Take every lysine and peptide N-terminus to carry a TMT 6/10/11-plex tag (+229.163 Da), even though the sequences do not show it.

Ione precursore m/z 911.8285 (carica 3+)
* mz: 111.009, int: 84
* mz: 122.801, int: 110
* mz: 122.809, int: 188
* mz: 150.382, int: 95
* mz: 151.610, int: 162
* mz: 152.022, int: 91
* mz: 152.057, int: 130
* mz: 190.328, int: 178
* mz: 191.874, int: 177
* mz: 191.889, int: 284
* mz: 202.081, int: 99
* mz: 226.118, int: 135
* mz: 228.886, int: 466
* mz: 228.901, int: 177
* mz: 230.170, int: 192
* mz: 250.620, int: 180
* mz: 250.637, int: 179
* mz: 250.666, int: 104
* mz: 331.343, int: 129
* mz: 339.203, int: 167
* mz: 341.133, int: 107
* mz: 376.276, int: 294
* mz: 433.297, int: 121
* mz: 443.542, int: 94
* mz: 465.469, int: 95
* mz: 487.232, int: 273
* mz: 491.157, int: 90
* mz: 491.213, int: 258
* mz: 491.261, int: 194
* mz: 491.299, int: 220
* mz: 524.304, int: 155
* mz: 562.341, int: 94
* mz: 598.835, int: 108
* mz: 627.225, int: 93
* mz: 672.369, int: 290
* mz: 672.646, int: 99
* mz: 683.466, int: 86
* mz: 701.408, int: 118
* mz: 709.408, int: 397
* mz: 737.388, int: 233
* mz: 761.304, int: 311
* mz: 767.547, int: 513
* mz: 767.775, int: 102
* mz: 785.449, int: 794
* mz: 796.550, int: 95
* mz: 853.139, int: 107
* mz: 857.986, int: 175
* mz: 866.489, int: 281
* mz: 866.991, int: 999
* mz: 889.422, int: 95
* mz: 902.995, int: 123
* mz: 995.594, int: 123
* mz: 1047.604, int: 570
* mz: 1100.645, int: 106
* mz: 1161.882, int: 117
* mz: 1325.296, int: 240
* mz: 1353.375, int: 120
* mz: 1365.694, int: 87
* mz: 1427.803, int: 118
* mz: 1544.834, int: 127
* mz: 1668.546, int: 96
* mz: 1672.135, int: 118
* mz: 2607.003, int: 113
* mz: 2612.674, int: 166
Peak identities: 376.276 is y1, 491.299 is y2, 562.341 is y3, 709.408 is y4, 1047.604 is y7, 524.304 is y7++, 672.369 is b3, 785.449 is b4, 995.594 is b6, 1100.645 is y8-H2O, 339.203 is int. QIP, 230.170 is cleaved tag
Peptide: QWQIPLNSNYAAAPQIFADK (very likely)
PTMs: only the fixed ones
Calculated monoisotopic mass: 2732.4692 Da
Intensity explained: 27%

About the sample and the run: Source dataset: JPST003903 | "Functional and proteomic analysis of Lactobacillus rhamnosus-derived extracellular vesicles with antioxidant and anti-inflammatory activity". Source species: Lacticaseibacillus rhamnosus. Vesicles lysed in 8 M urea, reduced with DTT, alkylated with iodoacetamide, trypsin digested, C18 desalted, TMT 6-plex labelled and pooled; nano-LC on PepMap C18 50 cm, 180 min gradient, Orbitrap Exploris 480. Proteolysis: trypsin. Ions fragmented via HCD.